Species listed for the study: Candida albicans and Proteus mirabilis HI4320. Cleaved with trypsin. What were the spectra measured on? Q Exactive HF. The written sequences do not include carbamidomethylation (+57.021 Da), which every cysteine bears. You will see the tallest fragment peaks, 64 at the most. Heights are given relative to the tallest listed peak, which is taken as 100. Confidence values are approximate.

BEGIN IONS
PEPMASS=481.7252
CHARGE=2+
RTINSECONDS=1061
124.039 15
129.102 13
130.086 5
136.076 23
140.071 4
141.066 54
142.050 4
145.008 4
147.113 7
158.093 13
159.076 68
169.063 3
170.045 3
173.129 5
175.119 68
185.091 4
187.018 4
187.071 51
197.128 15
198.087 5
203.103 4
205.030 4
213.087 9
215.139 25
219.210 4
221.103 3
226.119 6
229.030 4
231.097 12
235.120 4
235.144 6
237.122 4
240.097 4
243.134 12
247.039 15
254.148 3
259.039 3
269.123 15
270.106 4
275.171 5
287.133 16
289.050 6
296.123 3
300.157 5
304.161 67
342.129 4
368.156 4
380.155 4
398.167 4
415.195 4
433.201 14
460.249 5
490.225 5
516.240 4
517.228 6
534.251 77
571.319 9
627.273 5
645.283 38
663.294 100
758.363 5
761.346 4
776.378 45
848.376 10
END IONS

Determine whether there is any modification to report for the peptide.
None.

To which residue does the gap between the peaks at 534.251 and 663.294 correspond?
gap=129.043; residue=glutamate (E); residue mass=129.043

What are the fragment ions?
mz,ion
175.119,y1
304.161,y2
433.201,y3
534.251,y4
663.294,y5
776.378,y6
187.071,b2
300.157,b3
158.093,y1-NH3
287.133,y2-NH3
415.195,y3-H2O
516.240,y4-H2O
517.228,y4-NH3
645.283,y5-H2O
758.363,y6-H2O
169.063,b2-H2O
159.076,a2
203.103,int ET-CO
213.087,int ET-H2O
215.139,int EI-CO
231.097,int ET
243.134,int EI

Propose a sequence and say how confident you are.
* GEIETEER (99%)

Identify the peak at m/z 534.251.
You are looking at y4 at m/z 534.251, which corresponds to the last 4 residues (TEER), charge 1+.

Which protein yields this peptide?
ATP synthase subunit beta (atpD, B4F0E7, Proteus mirabilis), residues 100 to 107.

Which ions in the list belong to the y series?
y1, y2, y3, y4, y5 and y6.